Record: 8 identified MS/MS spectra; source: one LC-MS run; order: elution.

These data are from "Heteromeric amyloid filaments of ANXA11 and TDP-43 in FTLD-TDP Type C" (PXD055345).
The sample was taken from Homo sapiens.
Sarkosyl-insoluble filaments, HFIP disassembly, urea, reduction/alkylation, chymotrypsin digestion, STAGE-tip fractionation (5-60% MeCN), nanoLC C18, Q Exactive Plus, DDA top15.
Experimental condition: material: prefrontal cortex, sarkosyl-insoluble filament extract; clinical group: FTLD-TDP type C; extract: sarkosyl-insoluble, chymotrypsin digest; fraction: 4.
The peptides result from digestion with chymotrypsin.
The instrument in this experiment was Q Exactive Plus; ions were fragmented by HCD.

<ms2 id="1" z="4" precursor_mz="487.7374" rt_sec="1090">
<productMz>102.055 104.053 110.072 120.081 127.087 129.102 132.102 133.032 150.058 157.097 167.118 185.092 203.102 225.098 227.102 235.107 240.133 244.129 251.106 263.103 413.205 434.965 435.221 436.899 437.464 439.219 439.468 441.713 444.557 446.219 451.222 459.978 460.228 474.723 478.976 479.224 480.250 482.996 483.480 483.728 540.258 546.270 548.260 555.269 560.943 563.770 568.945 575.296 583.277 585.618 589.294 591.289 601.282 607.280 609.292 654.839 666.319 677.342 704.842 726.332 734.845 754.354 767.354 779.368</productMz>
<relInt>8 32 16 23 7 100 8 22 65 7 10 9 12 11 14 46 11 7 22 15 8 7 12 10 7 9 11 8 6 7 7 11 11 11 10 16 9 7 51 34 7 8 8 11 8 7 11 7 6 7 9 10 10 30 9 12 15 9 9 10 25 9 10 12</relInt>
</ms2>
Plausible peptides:
#1 KDFSSSKRMNTGEKTTM | almost certain, 99%
Peak labels: y1 at 150.06, y2 at 251.11, y4 at 480.25, y5 at 609.29, y6 at 666.32, y7 at 767.35, y14 2+ at 779.37, y15 3+ at 568.95, y16 3+ at 607.28, b2 at 244.13, b10 2+ at 591.29, b13 2+ at 734.85, b2-NH3 at 227.10, b13-NH3 2+ at 726.33, prec-NH3 4+ at 483.48, E immonium at 102.06, M immonium at 104.05, F immonium at 120.08, prec-NH3 4+ iso1 at 483.73

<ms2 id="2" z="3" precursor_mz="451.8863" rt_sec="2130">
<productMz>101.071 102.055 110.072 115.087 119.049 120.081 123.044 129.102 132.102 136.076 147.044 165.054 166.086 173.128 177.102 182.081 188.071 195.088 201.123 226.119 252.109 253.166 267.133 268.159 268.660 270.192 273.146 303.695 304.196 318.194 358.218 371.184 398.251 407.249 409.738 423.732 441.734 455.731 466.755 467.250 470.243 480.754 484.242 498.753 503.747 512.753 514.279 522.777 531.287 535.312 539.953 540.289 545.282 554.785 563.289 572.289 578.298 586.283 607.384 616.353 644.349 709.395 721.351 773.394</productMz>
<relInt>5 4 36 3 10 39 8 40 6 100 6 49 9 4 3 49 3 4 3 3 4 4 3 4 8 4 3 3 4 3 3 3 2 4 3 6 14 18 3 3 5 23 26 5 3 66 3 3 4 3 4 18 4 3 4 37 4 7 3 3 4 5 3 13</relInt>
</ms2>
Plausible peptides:
#1 IRQM(+15.99)VEHGGFY as its M+1 isotope | almost certain, 99%
Peak labels: y1 at 182.08, b2 at 270.19, b3 at 398.25, b4 at 545.28, b4 2+ at 273.15, b5 at 644.35, b6 at 773.39, b7 2+ at 455.73, b8 2+ at 484.24, b9 2+ at 512.75, b10 2+ at 586.28, b2-NH3 at 253.17, b6-CH4SO at 709.40, b9-H2O 2+ at 503.75, int. HG at 195.09, int. HGG at 252.11, Q immonium at 101.07, E immonium at 102.06, H immonium at 110.07, F immonium at 120.08, Y immonium at 136.08

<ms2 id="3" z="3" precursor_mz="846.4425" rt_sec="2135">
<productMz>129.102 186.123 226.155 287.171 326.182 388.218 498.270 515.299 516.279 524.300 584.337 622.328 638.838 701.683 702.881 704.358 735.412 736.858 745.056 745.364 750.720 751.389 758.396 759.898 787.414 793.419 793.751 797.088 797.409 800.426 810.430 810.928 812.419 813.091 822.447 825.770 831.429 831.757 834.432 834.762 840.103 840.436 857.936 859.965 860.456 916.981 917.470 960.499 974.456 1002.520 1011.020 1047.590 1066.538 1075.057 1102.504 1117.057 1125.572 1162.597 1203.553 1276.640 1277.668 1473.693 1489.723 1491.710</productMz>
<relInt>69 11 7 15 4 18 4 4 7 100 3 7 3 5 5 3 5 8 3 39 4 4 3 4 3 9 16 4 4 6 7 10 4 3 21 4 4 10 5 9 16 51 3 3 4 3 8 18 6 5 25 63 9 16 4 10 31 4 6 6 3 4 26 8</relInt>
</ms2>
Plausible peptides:
#1 TGKTQTSNVTNKNDPKSINSRVF as its M+1 isotope | almost certain, 99%
Peak labels: y5 at 622.33, y6 at 735.41, y7 at 822.45, y9 at 1047.59, y9 2+ at 524.30, y11 2+ at 638.84, y12 2+ at 702.88, y13 2+ at 759.90, y14 2+ at 810.43, y15 2+ at 859.97, y16 2+ at 916.98, y17 2+ at 960.50, y18 2+ at 1011.02, y19 2+ at 1075.06, y20 2+ at 1125.57, y20 3+ at 750.72, y21 3+ at 793.42, y22 3+ at 812.42, b3 at 287.17, b4 at 388.22, b5 at 516.28, b7 at 704.36, b9 at 917.47, b14 at 1489.72, b14 2+ at 745.36, b16 2+ at 857.94, y9-H2O 2+ at 515.30, y13-NH3 2+ at 751.39, y18-NH3 2+ at 1002.52, y19-NH3 2+ at 1066.54, y20-NH3 2+ at 1117.06, b5-H2O at 498.27, b14-NH3 2+ at 736.86, prec-H2O 3+ at 840.10, prec-NH3 3+ at 840.44, int. GK at 186.12, int. PK at 226.16, y21 3+ iso1 at 793.75, y14 2+ iso1 at 810.93

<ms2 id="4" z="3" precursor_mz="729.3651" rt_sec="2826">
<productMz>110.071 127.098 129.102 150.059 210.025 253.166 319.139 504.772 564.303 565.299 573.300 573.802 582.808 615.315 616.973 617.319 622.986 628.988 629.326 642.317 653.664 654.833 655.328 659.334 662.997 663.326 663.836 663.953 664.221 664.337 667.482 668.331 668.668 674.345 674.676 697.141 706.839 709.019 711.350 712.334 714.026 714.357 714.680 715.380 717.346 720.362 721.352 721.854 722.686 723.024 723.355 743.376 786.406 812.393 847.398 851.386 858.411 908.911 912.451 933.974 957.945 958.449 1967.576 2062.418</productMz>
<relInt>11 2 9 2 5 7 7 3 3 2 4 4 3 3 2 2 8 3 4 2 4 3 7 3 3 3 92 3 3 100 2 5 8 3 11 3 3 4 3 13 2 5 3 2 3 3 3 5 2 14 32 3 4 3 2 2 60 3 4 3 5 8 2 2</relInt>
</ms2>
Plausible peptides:
#1 IRVNMEDLREQTHSRHY as its M+2 isotope | highly likely, 90%
Peak labels: y2 at 319.14, y10 2+ at 663.84, y11 2+ at 721.35, y13 2+ at 851.39, y15 2+ at 957.95, b6 at 743.38, b7 at 858.41, b9 2+ at 564.30, y10-H2O 2+ at 654.83, y10-NH3 2+ at 655.33, y11-H2O 2+ at 712.33, b2-NH3 at 253.17, prec-H2O 3+ at 722.69, prec-NH3 3+ at 723.02, H immonium at 110.07, y10 2+ iso1 at 664.34, y11 2+ iso1 at 721.85, prec-NH3 3+ iso1 at 723.36, y15 2+ iso1 at 958.45

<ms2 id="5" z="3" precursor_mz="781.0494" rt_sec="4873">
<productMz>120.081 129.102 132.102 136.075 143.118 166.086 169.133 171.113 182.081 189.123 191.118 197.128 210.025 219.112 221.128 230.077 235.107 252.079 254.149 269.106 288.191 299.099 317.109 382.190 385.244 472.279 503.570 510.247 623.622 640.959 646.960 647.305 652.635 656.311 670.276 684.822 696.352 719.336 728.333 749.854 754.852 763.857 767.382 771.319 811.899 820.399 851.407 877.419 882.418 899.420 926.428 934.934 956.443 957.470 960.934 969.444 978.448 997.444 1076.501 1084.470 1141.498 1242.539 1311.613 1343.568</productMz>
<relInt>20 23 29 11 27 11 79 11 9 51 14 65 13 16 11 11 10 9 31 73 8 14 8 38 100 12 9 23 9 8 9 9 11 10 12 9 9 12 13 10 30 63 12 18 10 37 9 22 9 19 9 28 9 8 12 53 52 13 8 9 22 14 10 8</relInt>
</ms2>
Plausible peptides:
#1 MHIQC(+57.02)TKPDTVGSALNDSPVGL as its M+1 isotope | almost certain, 99%
Peak labels: y1 at 132.10, y2 at 189.12, y3 at 288.19, y4 at 385.24, y5 at 472.28, b2 at 269.11, b3 at 382.19, b4 at 510.25, b5 at 670.28, b6 at 771.32, b7 at 899.42, b11 at 1311.61, b11 2+ at 656.31, b12 2+ at 684.82, b13 2+ at 728.33, b14 2+ at 763.86, b15 2+ at 820.40, b16 2+ at 877.42, b17 2+ at 934.93, b18 2+ at 978.45, b20 2+ at 1076.50, y2-H2O at 171.11, b11-H2O 2+ at 647.31, b13-H2O 2+ at 719.34, b14-H2O 2+ at 754.85, b17-NH3 2+ at 926.43, b18-H2O 2+ at 969.44, int. PV-CO at 169.13, int. PV at 197.13, int. ND at 230.08, int. PVG at 254.15, int. NDS-H2O at 299.10, int. NDS at 317.11

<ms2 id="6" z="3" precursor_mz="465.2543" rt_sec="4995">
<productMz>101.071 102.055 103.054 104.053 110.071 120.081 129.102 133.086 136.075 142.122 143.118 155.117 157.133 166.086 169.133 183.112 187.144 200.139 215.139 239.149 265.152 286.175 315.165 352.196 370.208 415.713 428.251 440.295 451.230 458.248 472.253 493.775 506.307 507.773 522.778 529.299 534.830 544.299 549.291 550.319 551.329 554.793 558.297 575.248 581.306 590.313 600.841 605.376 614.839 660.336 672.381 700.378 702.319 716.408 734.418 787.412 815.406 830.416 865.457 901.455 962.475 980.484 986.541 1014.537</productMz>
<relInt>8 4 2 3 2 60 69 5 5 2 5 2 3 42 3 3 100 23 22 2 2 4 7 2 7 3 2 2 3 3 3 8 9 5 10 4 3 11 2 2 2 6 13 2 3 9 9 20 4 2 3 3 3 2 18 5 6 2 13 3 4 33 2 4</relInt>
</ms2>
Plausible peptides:
#1 TLAKN(+0.98)MEVRAIF | almost certain, 99%
Peak labels: y1 at 166.09, y4 at 506.31, y5 at 605.38, y6 at 734.42, y7 at 865.46, y8 at 980.48, y9 2+ at 554.79, y10 2+ at 590.31, b2 at 215.14, b3 at 286.18, b5 at 529.30, b5 2+ at 265.15, b6 at 660.34, b9 2+ at 522.78, b10 2+ at 558.30, b11 2+ at 614.84, y6-H2O at 716.41, y8-H2O at 962.48, y10-H2O 2+ at 581.31, b10-H2O 2+ at 549.29, a2 at 187.14, int. AK at 200.14, int. AKN(+0.98) at 315.17, int. LAKN(+0.98) at 428.25, int. VRAI at 440.30, E immonium at 102.06, M immonium at 104.05, F immonium at 120.08

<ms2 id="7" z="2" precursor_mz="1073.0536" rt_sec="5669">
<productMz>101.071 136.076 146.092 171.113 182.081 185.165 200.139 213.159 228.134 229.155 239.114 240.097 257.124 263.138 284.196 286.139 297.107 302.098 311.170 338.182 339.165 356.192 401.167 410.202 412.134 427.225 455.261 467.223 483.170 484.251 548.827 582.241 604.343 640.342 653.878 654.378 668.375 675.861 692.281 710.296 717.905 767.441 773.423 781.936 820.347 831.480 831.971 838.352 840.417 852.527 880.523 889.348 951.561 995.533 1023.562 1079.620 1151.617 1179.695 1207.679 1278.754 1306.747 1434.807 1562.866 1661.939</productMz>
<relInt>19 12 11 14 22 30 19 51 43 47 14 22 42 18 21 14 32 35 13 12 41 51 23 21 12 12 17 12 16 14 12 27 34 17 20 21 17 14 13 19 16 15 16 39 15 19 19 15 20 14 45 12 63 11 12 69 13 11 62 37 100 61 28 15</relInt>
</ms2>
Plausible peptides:
#1 VLAPTRELAQQVQQVADDY as its M+1 isotope | almost certain, 99%
Peak labels: y1 at 182.08, y2 at 297.11, y3 at 412.13, y4 at 483.17, y5 at 582.24, y6 at 710.30, y7 at 838.35, b2 at 213.16, b3 at 284.20, b7 at 767.44, b8 at 880.52, b9 at 951.56, b10 at 1079.62, b11 at 1207.68, b11 2+ at 604.34, b12 at 1306.75, b12 2+ at 653.88, b13 at 1434.81, b13 2+ at 717.91, b14 at 1562.87, b14 2+ at 781.94, b15 at 1661.94, y6-H2O at 692.28, y7-H2O at 820.35, b14-NH3 2+ at 773.42, a2 at 185.17, a8 at 852.53, a12 at 1278.75, int. VA at 171.11, int. QV-CO at 200.14, int. QV at 228.13, int. QQ at 257.12, int. VAD at 286.14, int. ADD at 302.10, int. QQV at 356.19, int. VADD at 401.17, int. VQQV at 455.26, int. PTRE at 484.25, int. PTRELA at 668.38, Q immonium at 101.07, Y immonium at 136.08, b12 2+ iso1 at 654.38

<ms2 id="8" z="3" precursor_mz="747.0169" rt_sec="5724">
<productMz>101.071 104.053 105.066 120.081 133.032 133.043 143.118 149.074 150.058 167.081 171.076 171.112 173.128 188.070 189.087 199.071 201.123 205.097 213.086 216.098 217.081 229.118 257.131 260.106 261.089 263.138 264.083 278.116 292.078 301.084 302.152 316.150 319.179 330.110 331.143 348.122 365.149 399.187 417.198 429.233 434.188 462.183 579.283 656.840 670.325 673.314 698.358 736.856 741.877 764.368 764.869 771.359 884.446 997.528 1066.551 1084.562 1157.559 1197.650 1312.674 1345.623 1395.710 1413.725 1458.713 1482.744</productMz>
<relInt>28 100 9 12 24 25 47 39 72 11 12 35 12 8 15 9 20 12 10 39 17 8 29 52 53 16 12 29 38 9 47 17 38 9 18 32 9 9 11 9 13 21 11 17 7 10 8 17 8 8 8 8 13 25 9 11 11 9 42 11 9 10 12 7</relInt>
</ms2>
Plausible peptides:
#1 GLMC(+57.02)PADETRTIISLDTSQM | highly likely, 90%
Peak labels: y1 at 150.06, y2 at 278.12, y3 at 365.15, b2 at 171.11, b3 at 302.15, b4 at 462.18, b12 at 1345.62, b12 2+ at 673.31, b13 at 1458.71, y2-H2O at 260.11, y2-NH3 at 261.09, y3-NH3 at 348.12, b14-H2O 2+ at 764.37, a2 at 143.12, a4 at 434.19, int. SLD at 316.15, int. SLDT at 417.20, int. ISLD at 429.23, Q immonium at 101.07, M immonium at 104.05, C(cam) immonium at 133.04, b14-H2O 2+ iso1 at 764.87